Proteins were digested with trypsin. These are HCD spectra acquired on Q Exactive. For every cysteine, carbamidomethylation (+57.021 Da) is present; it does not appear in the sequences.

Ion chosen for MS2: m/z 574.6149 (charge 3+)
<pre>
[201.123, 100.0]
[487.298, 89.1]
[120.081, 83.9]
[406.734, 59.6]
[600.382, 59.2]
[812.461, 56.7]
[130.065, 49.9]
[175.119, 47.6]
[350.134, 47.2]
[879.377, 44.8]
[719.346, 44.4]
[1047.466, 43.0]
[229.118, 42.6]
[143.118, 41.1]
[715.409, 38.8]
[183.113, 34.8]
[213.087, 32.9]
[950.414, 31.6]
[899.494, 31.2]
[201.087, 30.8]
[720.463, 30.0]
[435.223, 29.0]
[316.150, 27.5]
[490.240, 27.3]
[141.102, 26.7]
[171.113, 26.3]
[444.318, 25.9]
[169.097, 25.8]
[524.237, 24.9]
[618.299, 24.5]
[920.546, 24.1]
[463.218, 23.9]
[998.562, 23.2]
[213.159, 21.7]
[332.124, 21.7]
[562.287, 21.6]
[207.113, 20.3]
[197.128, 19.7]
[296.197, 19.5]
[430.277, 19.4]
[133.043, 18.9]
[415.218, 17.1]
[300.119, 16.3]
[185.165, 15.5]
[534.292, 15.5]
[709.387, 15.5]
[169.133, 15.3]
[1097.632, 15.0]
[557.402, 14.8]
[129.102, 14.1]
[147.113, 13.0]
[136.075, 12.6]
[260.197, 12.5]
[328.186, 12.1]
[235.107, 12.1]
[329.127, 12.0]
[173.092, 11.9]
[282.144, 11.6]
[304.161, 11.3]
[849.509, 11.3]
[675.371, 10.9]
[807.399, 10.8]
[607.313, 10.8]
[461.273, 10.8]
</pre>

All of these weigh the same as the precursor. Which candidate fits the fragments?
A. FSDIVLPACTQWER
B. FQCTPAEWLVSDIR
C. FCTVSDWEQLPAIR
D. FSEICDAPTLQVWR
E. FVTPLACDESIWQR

A - FSDIVLPACTQWER.

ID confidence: almost certain
Fragment matches:
F immonium: 120.081
y(1): 175.119
b(3): 350.134
y(6): 879.377
y(5): 719.346
y(8): 1047.466
y(7): 950.414
a(4): 435.223
int(SDI): 316.150
y(3): 490.240
y(8)++: 524.237
y(4): 618.299
b(4): 463.218
b(3)-H2O: 332.124
b(5): 562.287
a(2): 207.113
C(cam) immonium: 133.043
int(SDIV): 415.218
a(5): 534.292
int(DIV): 328.186
b(2): 235.107
int(PAC): 329.127
y(2): 304.161
b(6): 675.371
Likely co-fragmented peptide: EVAEYIALLK [z=2] - y(1) 147.113, b(2) 229.118, y(2) 260.197, y(4) 444.318, y(5) 557.402, y(6) 720.463, y(7) 849.509, y(8) 920.546